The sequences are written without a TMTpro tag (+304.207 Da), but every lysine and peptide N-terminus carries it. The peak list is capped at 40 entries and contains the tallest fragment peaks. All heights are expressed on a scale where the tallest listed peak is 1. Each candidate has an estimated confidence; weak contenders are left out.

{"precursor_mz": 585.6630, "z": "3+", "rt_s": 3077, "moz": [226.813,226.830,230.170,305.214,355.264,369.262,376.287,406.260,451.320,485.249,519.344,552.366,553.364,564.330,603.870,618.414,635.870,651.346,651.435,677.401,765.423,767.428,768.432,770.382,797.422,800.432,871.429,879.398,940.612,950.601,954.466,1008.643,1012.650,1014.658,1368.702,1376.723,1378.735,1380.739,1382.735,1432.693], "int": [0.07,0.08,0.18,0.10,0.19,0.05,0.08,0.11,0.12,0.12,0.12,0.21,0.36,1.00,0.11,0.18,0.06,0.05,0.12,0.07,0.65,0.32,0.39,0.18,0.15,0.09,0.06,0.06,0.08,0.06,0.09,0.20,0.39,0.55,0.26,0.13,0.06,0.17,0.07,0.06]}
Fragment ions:
m/z 485.249: y3 +FYR
m/z 770.382: y6 +VGE
m/z 871.429: y7 +T
m/z 369.262: b1++ +K
m/z 635.870: b6++
m/z 954.466: y8-CH4SO
m/z 564.330: p-CH4SO+++
m/z 305.214: whole tag
Proposed peptide: KM(+15.99)TVGEFYR, probability 90%
Modifications: oxidation on M2
Formula: C67[13C]14H129N15[15N]4O21S
Precursor error: -0.6 ppm
Intensity explained: 23%
Neutral mass: 1753.967 Da
Order not fixed by the main ion series: V4-E6, F7-R9

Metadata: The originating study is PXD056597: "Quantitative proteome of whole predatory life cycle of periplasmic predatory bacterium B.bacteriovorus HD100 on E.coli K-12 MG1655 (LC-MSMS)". The biological material was derived from Bdellovibrio bacteriovorus HD100. Sample conditions: strain: HD100 and K-12 MG1655; material: cell pellet; genotype: wild type; medium: Ca/HEPES buffer. Digestion was done with trypsin. MS/MS acquired on Orbitrap Fusion Lumos.